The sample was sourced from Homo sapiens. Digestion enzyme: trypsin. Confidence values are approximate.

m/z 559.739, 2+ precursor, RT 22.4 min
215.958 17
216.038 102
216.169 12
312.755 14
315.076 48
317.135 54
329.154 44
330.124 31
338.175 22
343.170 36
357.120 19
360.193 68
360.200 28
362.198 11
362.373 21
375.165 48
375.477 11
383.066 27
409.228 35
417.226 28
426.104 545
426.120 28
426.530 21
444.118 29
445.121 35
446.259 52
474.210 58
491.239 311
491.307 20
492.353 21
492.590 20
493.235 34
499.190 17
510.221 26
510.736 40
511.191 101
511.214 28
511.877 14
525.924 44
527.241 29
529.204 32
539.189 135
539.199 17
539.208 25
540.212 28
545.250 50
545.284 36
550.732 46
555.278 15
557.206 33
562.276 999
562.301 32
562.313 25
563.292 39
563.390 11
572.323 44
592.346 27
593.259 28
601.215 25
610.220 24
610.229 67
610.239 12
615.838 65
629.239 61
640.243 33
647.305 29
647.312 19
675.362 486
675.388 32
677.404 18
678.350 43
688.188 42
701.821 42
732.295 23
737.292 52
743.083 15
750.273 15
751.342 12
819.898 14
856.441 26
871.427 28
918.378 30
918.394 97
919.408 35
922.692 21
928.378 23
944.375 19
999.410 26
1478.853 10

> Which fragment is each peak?
int. AY[Phospho] at 315.076, y3-NH3+ at 343.170, int. Y[Phospho]I at 357.120, y3+ at 360.200, b3-H2O+ at 426.104, b3+ at 444.118, y4-NH3+ at 474.210, y4+ at 491.239, a4+ at 529.204, b4-H2O+ at 539.189, y5-NH3+ at 545.250, p-H2O++ at 550.732, b4+ at 557.206, y5+ at 562.276, b5-H2O+ at 610.229, y6+ at 675.362, y7+ at 918.394, b8+ at 944.375

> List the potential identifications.
1. EAY[Phospho]IAMGQR | 99%